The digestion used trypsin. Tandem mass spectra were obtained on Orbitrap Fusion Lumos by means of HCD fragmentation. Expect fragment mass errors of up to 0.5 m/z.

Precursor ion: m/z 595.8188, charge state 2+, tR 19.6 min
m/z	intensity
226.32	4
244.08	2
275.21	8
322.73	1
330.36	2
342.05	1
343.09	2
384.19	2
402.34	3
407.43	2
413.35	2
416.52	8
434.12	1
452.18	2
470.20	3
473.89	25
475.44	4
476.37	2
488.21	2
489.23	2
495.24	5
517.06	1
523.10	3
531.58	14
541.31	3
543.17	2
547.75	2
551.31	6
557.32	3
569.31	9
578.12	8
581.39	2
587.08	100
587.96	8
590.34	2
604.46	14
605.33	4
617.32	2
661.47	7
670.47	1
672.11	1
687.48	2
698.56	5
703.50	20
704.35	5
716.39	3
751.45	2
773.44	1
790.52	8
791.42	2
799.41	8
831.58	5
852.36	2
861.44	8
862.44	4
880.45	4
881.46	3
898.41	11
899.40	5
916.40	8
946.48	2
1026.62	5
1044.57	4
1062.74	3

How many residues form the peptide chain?
10 residues.

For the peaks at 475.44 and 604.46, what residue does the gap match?
They sit 129.02 apart, and that matches glutamate (E) (residue mass 129.04).

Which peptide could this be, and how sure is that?
EDDKVETVKK
Reliability: 99%
Also possible: none

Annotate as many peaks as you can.
275.21 = y2; 470.20 = b4-H2O; 473.89 = y8 2+; 475.44 = y4; 488.21 = b4; 531.58 = y9 2+; 569.31 = b5-H2O; 587.08 = precursor-H2O 2+; 604.46 = y5; 605.33 = y5 isotope; 703.50 = y6; 704.35 = y6 isotope; 716.39 = b6; 799.41 = b7-H2O; 831.58 = y7; 898.41 = b8-H2O; 916.40 = b8; 1026.62 = b9-H2O

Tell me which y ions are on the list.
y2, y4, y5, y6, y7, y8 and y9.

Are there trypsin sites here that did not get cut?
No cut occurred after K4 and K9, so the count is 2.

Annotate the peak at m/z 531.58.
m/z 531.58 represents y9 2+, namely the last 9 residues (DDKVETVKK), charge 2+.